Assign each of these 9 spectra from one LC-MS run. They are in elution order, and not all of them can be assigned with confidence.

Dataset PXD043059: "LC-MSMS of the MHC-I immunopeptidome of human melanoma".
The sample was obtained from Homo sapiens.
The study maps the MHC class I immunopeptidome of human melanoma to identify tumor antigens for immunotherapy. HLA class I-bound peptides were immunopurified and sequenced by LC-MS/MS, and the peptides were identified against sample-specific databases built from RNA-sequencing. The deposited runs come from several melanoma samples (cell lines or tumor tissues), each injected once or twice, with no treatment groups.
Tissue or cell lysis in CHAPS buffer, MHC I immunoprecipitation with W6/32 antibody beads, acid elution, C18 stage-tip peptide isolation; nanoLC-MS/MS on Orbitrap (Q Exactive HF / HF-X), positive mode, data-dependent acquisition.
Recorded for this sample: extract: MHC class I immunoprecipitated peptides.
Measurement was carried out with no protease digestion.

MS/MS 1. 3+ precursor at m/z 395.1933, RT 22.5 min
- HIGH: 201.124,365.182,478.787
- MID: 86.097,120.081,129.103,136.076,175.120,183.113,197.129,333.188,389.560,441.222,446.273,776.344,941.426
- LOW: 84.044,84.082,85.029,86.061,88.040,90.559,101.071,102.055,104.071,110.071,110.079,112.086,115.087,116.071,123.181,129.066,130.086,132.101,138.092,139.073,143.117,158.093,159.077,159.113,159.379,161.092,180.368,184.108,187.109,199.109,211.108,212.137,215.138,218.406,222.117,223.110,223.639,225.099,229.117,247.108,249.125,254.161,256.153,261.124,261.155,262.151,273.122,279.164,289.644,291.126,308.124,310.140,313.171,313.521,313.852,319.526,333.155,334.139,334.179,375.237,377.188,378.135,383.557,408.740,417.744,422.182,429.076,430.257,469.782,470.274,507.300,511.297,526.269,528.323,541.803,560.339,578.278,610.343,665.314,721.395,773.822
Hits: unassigned

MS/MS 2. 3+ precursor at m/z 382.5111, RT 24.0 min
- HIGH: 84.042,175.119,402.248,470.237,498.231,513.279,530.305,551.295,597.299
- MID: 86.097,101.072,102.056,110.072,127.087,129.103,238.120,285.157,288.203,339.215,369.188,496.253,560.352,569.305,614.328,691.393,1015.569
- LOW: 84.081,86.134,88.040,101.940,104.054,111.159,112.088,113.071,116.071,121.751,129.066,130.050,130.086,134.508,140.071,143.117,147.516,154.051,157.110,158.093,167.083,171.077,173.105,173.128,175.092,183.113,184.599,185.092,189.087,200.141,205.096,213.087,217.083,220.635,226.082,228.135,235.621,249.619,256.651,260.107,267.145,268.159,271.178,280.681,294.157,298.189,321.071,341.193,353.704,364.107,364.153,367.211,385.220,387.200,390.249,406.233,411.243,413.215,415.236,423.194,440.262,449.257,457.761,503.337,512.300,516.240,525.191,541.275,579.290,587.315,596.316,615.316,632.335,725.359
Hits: no peptide assigned
Some peaks fit a peptide that may have been co-isolated: ETREVQNLR [z=3] - y1 (175.119) | y2 (288.203) | b3 (387.200) | y3 (402.248) | b4 (516.240) | y4 (530.305) | y8 (1015.569)

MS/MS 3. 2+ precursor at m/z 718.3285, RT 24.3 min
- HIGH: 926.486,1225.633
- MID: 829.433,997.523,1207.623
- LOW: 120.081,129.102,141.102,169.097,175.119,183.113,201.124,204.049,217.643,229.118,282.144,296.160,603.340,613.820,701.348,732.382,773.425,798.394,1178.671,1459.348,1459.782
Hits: no peptide assigned

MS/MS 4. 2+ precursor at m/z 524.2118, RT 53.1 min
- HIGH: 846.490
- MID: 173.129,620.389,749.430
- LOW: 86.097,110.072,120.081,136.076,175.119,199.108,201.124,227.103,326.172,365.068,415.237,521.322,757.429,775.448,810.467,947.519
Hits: unknown

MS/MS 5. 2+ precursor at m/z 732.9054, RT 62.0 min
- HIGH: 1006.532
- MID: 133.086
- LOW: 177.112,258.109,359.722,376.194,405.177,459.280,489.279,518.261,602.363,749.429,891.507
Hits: unknown

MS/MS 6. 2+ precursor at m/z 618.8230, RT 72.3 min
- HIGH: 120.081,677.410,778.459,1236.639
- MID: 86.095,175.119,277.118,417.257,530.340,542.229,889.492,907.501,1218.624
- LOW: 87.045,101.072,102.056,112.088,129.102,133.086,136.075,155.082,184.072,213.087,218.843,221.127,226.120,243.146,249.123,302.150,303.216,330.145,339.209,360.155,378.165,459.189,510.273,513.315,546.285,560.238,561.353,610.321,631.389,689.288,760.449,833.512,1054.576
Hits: unknown

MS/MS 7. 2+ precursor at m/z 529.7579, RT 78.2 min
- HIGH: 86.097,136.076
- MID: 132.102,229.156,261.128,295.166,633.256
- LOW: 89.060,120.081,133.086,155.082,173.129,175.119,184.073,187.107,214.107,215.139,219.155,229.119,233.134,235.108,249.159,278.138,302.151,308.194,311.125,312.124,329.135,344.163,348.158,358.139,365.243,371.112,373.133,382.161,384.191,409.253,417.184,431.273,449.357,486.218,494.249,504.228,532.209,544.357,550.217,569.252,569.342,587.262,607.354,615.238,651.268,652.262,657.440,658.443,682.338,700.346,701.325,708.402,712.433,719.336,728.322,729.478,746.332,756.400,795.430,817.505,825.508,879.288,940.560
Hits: unassigned

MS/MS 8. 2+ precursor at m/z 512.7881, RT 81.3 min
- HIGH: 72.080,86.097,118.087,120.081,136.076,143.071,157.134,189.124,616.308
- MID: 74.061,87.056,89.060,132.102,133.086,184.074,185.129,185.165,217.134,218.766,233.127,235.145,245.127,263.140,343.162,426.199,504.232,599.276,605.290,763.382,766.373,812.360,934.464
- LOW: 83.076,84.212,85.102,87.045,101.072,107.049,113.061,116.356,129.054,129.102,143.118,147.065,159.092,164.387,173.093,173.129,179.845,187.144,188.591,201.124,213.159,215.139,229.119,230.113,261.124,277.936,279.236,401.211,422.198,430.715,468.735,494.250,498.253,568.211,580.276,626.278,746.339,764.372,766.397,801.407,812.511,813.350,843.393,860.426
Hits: not identified

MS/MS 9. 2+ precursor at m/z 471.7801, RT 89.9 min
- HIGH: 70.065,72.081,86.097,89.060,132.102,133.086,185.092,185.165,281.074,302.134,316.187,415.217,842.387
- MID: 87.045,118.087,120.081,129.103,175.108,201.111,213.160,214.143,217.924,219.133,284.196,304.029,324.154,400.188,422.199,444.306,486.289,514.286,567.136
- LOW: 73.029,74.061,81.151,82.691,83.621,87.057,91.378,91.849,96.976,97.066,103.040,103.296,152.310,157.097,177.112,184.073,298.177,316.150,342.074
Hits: no confident match